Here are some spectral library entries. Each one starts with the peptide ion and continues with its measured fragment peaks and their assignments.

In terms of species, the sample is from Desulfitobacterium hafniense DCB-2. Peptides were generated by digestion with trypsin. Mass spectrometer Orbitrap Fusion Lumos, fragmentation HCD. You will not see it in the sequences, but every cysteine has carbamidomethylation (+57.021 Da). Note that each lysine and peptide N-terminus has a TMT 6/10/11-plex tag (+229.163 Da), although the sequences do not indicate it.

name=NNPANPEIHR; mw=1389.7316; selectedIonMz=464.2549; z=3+
MZ         Abundance  label
--------------------------------
110.072    5.0        Imm-H
155.094    1.2
158.094    1.7        y1-NH3
175.121    14.0       y1
195.078    1.3
199.110    3.3        internal PE-CO
212.105    1.8        internal NP
227.105    4.4        internal PE
230.172    3.1        tag ion
251.153    2.2        internal IH
252.148    4.1
255.650    2.2
277.144    1.2
278.128    1.4
283.143    2.0        internal NPA
295.154    6.1        y2-NH3
307.096    3.4
308.175    1.2
312.181    4.7        y2
316.222    1.7        a1
326.186    4.3        y5(2+)
340.190    1.2        internal PEI
341.149    1.6        internal NPE
344.217    12.4       b1
362.187    1.2
408.240    2.1        y3-NH3
413.239    2.5
425.266    12.5       y3
430.266    13.3       a2
441.234    1.8        b2-NH3
457.259    1.9
458.261    100.0      b2
477.251    1.2        internal PEIH
536.300    2.4        y4-H2O
554.310    6.9        y4
564.295    1.2
598.358    3.9        a4
626.353    6.6        b4
634.338    2.3        y5-NH3
643.380    1.1
651.364    19.1       y5
720.386    1.0
740.397    2.9        b5
748.382    2.5        y6-NH3
765.408    7.8        y6
776.376    1.6
END
Reliability: almost certain, 99%